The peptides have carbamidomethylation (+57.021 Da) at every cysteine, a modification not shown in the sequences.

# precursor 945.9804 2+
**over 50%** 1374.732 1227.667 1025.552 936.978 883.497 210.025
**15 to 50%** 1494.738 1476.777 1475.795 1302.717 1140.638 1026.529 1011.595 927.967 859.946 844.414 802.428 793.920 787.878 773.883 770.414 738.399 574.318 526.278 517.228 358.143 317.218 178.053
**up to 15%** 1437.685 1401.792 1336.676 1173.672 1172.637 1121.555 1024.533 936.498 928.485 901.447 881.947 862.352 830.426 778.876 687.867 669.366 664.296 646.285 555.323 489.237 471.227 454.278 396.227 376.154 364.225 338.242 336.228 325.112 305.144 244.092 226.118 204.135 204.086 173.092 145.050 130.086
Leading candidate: ATDQTFSEKLTNTHLGK (99%)
Modifications: none; Chemical formula: C81H131N23O29; Error: -1.1 ppm; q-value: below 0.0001; Precursor neutral mass: 1889.946 Da; Residues whose order the peaks leave open: A1-T2, G16-K17
Peak labels: 204.14 [y2]; 317.22 [y3]; 454.28 [y4]; 555.32 [y5]; 669.37 [y6]; 770.41 [y7]; 883.50 [y8]; 1011.60 [y9]; 1140.64 [y10]; 1227.67 [y11]; 1374.73 [y12]; 687.87 [y12²⁺]; 1475.80 [y13]; 738.40 [y13²⁺]; 802.43 [y14²⁺]; 859.95 [y15²⁺]; 173.09 [b2]; 517.23 [b5]; 664.30 [b6]; 1121.56 [b10]; 1437.69 [b13]; 787.88 [b14²⁺]; 844.41 [b15²⁺]; 130.09 [y1-NH3]; 793.92 [y14-NH3²⁺]; 901.45 [y16-H2O²⁺]; 646.29 [b6-H2O]; 862.35 [b8-H2O]; 778.88 [b14-H2O²⁺]; 936.98 [parent-H2O²⁺]; 244.09 [internal DQ]

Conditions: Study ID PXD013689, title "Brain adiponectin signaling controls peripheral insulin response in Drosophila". Organism of origin: Drosophila melanogaster. Recorded for this sample: material: whole larvae lysate; extract: anti-Myc immunoprecipitation. Protease for the digest: trypsin. The mass spectrometer was Q Exactive.